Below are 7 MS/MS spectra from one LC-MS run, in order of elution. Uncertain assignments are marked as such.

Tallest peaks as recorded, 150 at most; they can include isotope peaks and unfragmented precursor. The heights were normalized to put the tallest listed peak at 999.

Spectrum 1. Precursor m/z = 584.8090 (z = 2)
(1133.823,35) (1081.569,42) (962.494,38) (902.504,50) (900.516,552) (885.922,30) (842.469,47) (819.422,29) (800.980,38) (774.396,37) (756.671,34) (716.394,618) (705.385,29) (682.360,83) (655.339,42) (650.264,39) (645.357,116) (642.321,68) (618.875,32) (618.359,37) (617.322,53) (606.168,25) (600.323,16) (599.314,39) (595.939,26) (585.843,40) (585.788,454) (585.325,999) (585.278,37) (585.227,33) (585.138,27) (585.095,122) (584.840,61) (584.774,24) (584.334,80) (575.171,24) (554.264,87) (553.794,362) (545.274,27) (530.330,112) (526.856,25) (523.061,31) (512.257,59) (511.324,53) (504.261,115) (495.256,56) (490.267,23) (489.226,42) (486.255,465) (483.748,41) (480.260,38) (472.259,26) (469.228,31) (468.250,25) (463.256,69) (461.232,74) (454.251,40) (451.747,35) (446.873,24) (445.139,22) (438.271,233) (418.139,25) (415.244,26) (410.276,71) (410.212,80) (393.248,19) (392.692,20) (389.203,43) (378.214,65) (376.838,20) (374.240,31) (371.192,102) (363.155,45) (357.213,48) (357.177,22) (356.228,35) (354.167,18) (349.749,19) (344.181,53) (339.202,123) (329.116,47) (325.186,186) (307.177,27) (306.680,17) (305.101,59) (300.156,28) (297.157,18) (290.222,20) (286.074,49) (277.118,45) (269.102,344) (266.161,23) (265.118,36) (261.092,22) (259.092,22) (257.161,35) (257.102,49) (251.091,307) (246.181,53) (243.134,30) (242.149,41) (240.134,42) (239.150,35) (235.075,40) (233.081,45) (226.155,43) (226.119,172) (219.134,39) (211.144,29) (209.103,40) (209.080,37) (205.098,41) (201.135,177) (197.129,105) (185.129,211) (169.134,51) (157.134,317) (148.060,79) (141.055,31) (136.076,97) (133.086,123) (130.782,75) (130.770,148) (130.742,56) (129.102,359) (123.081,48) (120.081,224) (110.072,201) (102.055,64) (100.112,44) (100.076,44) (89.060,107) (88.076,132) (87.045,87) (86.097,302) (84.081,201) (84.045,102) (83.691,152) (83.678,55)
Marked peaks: -
Candidate sequences: unknown

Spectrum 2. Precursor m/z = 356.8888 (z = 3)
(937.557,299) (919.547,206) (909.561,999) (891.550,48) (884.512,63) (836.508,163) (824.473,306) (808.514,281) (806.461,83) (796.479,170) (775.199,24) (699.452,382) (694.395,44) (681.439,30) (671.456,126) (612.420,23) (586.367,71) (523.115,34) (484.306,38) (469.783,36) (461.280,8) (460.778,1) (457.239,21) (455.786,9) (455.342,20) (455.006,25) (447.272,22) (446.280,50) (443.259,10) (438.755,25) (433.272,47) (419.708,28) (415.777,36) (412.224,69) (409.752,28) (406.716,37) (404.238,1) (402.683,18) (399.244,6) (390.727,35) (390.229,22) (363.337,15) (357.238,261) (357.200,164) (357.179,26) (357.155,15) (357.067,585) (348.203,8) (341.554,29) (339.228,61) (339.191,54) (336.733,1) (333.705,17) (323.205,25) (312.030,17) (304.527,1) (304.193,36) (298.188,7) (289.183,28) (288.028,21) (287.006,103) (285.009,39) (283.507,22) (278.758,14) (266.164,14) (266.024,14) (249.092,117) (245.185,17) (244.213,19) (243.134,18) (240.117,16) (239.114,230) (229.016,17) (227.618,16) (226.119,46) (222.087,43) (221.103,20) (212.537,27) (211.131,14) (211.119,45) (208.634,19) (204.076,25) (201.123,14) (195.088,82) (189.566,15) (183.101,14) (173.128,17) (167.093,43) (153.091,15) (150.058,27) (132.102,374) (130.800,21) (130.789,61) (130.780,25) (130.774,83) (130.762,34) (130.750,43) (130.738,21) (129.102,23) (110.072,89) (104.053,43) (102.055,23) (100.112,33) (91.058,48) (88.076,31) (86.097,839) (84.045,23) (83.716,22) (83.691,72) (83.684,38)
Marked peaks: a8 = 909.561 | immonium L/I = 86.097 | y1 = 132.102 | b7 = 824.473 | b8 = 937.557 | b2 = 239.114 | b8-H2O = 919.547 | a7 = 796.479 | immonium H = 110.072 | b7-H2O = 806.461 | a2 = 211.119 | y8 2+ = 484.306 | y7 2+ = 415.777 | y8 3+ = 323.205 | b2-H2O = 221.103 | y2 = 245.185 | b2 isotope = 240.117
Candidate sequences: {"THSKRTLLI": "fairly high"}
Monoisotopic mass: 1067.6451 Da; Intensity explained: 45%

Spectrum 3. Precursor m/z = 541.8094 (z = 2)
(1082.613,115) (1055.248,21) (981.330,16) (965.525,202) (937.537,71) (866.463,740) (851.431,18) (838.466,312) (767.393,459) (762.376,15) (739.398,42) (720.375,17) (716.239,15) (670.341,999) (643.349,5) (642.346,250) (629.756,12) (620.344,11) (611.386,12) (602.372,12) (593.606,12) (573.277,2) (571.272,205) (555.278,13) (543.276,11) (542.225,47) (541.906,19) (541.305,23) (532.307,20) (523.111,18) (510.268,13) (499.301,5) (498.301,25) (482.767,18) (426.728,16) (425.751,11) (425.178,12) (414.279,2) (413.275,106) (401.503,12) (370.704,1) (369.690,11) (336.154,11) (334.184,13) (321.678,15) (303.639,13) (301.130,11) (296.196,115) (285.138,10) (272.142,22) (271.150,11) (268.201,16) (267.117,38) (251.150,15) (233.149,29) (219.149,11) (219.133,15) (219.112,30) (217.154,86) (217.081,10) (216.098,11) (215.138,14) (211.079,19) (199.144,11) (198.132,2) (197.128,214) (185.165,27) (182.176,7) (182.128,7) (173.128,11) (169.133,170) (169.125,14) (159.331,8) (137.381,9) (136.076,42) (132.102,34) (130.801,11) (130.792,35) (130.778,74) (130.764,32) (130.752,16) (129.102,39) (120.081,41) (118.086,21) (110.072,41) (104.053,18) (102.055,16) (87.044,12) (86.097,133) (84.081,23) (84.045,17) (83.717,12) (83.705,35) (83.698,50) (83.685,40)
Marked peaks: b5 = 670.341 | b7 = 866.463 | b6 = 767.393 | a7 = 838.466 | a5 = 642.346 | int VP = 197.128 | b4 = 571.272 | b8 = 965.525 | int VP-CO = 169.133 | int VPV = 296.196 | p = 1082.613 | y4 = 413.275 | y2 = 217.154 | a8 = 937.537 | a6 = 739.398 | immonium Y = 136.076 | immonium H = 110.072 | y1 = 118.086 | b2 = 271.150 | a4 = 543.276 | y2-H2O = 199.144 | int YH = 301.130 | a5 isotope = 643.349 | int VP isotope = 198.132 | y4 isotope = 414.279
Candidate sequences: {"NRYHVPVVV": "high"}
Monoisotopic mass: 1081.6033 Da; Intensity explained: 75%

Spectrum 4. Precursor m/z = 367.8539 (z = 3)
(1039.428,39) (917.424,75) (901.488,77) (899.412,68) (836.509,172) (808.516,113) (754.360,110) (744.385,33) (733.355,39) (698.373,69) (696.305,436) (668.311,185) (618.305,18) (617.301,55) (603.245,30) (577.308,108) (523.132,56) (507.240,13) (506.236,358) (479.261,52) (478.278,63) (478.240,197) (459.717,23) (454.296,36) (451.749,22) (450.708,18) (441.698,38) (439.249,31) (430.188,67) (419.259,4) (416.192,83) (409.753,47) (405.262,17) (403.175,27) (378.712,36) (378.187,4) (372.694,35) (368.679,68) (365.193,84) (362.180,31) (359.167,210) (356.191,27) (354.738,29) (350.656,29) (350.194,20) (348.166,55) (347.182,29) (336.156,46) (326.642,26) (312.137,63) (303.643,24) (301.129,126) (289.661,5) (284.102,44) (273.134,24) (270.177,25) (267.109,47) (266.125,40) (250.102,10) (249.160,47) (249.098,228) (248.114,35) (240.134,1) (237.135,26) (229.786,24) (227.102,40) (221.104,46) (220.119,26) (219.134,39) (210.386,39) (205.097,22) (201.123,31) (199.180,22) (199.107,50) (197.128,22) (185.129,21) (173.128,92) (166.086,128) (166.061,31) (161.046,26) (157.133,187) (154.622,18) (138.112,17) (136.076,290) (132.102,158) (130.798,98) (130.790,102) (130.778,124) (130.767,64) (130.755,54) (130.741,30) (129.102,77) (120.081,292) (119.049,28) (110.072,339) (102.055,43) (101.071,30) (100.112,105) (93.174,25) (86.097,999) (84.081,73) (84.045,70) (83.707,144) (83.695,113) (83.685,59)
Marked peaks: immonium L/I = 86.097 | immonium H = 110.072 | immonium F = 120.081 | immonium Y = 136.076 | a2 = 157.133 | y1 = 132.102 | y6 = 754.360 | y7 = 917.424 | y7-H2O = 899.412 | y5 = 617.301 | y2 = 219.134 | y2-H2O = 201.123 | p-NH3 3+ = 362.180 | y3 = 356.191 | b2 = 185.129 | y5 isotope = 618.305 | y7-NH3 2+ = 450.708
Candidate sequences: {"ALYHFNHSL": "high"}
Monoisotopic mass: 1100.5403 Da; Intensity explained: 33%

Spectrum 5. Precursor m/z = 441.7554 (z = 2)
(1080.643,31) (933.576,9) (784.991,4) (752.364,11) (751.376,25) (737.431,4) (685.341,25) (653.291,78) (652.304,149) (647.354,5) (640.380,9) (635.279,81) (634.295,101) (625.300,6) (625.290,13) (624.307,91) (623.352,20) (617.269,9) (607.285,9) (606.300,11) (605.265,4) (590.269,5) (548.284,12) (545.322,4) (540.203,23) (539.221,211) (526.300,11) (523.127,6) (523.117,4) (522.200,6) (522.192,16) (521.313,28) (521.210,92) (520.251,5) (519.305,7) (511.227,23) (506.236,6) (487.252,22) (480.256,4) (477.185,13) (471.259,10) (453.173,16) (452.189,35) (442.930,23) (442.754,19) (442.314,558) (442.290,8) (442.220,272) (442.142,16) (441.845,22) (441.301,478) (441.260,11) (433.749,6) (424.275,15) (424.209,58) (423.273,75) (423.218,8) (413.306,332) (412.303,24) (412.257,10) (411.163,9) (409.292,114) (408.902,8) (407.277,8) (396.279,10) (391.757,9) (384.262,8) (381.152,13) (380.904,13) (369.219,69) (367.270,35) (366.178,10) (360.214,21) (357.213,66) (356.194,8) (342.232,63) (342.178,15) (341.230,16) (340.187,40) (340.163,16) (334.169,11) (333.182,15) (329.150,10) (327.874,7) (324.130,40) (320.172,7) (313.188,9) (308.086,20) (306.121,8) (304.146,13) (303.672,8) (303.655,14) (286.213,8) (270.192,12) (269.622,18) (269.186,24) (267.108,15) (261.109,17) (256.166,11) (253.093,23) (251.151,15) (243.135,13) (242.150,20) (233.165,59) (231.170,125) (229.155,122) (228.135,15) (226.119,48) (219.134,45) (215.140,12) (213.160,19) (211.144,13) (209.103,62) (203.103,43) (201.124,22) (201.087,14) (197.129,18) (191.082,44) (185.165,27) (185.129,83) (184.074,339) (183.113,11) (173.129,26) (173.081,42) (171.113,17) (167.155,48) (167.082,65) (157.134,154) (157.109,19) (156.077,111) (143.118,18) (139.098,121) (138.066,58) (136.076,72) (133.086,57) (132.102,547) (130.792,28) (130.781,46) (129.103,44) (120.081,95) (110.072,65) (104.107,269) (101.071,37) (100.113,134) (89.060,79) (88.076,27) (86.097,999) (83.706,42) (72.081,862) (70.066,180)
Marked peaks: immonium L/I = 86.097 | immonium V = 72.081 | y1 = 132.102 | immonium P = 70.066 | a2 = 157.134 | b2 = 185.129 | y3 = 357.213 | y3-NH3 = 340.187 | immonium Q = 101.071 | b7 = 623.352 | y2-H2O = 242.150 | int NPQ = 340.163 | int AGV = 228.135 | int AGVN = 342.178 | y2-NH3 = 243.135 | b3 = 256.166 | b6 = 526.300 | y4 = 471.259 | b5 = 412.257 | b4 = 313.188 | a5 = 384.262
Candidate sequences: {"ALAGVNPQL": "fairly high"}
Monoisotopic mass: 881.4971 Da; Intensity explained: 33%

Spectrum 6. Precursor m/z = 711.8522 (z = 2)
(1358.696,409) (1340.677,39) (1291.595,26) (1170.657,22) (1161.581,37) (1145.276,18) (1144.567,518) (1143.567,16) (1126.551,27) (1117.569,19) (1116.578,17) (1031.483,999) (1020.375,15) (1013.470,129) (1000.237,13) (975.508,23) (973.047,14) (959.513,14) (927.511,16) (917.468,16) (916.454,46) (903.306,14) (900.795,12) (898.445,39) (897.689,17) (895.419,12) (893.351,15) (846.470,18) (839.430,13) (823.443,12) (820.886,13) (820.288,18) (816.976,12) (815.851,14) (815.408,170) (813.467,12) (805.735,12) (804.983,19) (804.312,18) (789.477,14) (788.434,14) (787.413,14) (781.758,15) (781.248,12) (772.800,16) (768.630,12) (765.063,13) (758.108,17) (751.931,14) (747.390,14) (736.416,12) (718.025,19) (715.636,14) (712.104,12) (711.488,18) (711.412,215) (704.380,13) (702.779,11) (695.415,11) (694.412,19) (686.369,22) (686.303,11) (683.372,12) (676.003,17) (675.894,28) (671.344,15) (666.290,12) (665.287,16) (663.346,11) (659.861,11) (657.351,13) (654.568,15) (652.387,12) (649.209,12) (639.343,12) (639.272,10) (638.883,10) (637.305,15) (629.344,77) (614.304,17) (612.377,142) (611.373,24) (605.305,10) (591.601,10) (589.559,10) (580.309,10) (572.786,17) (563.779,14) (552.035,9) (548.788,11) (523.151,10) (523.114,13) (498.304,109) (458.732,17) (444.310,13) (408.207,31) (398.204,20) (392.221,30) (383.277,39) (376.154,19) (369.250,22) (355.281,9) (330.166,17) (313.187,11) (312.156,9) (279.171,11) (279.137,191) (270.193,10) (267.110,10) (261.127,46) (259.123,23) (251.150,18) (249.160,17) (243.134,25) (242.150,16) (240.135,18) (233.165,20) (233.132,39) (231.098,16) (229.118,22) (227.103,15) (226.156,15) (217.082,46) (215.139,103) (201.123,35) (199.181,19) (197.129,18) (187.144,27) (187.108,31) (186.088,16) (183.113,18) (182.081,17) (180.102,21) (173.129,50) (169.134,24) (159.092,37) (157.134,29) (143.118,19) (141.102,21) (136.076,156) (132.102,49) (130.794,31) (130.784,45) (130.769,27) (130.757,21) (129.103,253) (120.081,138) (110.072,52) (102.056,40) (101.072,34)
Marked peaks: b9 = 1031.483 | b10 = 1144.567 | y2 = 279.137 | b7 = 815.408 | b9-H2O = 1013.470 | b4 = 498.304 | y2-CH4SO = 215.139 | b5 = 629.344 | y1 = 132.102 | int TD = 217.082 | b8 = 916.454 | y2-H2O = 261.127 | immonium E = 102.056 | b3 = 383.277 | b8-H2O = 898.445 | int LD-CO = 201.123 | b7 2+ = 408.207 | y3 = 392.221 | b10-H2O = 1126.551 | b11 = 1291.595 | b6 = 686.369 | int LD = 229.118 | int DLM(+15.99) = 376.154 | int TDL = 330.166 | b8 2+ = 458.732 | a10 = 1116.578 | b10 2+ = 572.786 | int ET = 231.098 | b11-H2O 2+ = 637.305 | a7 = 787.413 | b10-H2O 2+ = 563.779 | b2 = 270.193 | int TDL-H2O = 312.156 | a3 = 355.281
Candidate sequences: {"RLLDMGETDLM(+15.99)L": "high"}
Monoisotopic mass: 1421.6894 Da; Intensity explained: 48%

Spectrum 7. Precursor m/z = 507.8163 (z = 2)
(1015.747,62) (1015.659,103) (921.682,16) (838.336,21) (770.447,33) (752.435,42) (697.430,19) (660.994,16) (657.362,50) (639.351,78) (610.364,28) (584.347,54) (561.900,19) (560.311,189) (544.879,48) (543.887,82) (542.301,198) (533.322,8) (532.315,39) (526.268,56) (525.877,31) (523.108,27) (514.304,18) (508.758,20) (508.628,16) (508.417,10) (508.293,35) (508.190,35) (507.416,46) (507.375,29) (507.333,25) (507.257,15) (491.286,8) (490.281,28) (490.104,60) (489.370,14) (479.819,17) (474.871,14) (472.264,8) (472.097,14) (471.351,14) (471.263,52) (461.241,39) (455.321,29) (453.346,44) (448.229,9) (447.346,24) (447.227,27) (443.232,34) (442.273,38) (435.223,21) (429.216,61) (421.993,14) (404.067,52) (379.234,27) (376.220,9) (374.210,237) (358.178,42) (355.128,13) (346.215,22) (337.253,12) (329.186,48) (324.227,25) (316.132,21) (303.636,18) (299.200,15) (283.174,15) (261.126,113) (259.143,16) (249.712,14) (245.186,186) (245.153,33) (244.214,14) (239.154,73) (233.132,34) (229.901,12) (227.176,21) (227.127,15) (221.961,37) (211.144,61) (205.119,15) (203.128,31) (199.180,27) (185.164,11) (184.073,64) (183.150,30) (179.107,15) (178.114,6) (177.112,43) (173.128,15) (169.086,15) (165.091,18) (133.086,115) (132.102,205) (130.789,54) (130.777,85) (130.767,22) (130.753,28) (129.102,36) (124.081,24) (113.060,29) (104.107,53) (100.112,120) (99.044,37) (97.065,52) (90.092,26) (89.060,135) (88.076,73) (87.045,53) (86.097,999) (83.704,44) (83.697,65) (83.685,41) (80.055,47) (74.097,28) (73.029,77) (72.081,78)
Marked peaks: immonium L/I = 86.097 | b3 = 374.210 | y1 = 132.102 | b5-H2O = 542.301 | b5 = 560.311 | y2 = 245.186 | b2 = 261.126 | immonium V = 72.081 | b6-H2O = 639.351 | int PL = 211.144 | b6 = 657.362 | b7-H2O = 752.435 | b4 = 461.241 | a5 = 532.315 | b4-H2O = 443.232 | a2 = 233.132 | b7 = 770.447 | int PL-CO = 183.150 | y4 = 455.321 | int PLL = 324.227 | a3 = 346.215 | y2-H2O = 227.176 | a5 isotope = 533.322
Candidate sequences: {"M(+15.99)LLSVPLLL": "high"}
Monoisotopic mass: 1013.6195 Da; Intensity explained: 46%

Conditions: The sample analysed here came from Homo sapiens. Sample details: material: lung tumor tissue; clinical group: non-small cell lung carcinoma; extract: MHC class I immunoprecipitation (W6/32), eluted peptides. Undigested sample; no protease applied. Analysis was carried out on orbitrap.